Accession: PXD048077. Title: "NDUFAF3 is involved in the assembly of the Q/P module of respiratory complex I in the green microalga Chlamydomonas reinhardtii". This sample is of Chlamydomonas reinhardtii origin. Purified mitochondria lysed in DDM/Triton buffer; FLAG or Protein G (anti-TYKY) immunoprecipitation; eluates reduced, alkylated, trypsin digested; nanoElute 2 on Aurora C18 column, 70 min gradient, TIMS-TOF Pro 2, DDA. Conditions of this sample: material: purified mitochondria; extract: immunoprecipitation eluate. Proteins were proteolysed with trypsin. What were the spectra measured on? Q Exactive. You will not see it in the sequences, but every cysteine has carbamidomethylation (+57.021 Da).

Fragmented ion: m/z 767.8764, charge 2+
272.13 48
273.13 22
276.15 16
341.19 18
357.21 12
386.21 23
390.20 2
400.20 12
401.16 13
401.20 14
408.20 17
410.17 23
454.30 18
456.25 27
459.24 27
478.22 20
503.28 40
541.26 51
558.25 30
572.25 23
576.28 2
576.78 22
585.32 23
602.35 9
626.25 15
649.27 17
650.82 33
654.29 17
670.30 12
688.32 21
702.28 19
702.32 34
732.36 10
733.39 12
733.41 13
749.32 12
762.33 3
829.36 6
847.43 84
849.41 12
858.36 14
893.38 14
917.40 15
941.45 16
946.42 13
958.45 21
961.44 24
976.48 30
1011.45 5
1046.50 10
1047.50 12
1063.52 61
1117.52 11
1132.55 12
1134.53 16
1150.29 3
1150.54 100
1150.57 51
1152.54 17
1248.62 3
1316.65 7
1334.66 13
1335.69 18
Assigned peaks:
- y2 +EK, 276.15
- y3 +N, 390.20
- y4 +L, 503.28
- y5 +V, 602.35
- y6 +M, 733.39
- y7 +N, 847.43
- y8 +E, 976.48
- y9 +S, 1063.52
- y10 +S, 1150.54
- y12 +AI, 1334.66
- y13++ +E, 732.36
- b3 +AEA, 272.13
- b7, 688.32
- y5-NH3, 585.32
- y8-H2O, 958.45
- y9-NH3, 1046.50
- y10-H2O, 1132.55
- y12-H2O, 1316.65
- b6-H2O, 541.26
- b7-H2O, 670.30
- y9-NH3 M+1, 1047.50
Rank 1: AEAISSENMVLNEK, firm, 99%
Elemental formula: C63H107N17O25S
Theoretical neutral mass: 1533.7345 Da
Mass error: +2.5 ppm
Organism: Chlamydomonas reinhardtii
Measured neutral mass: 1533.738 Da
Residues the ladder does not order: E13-K14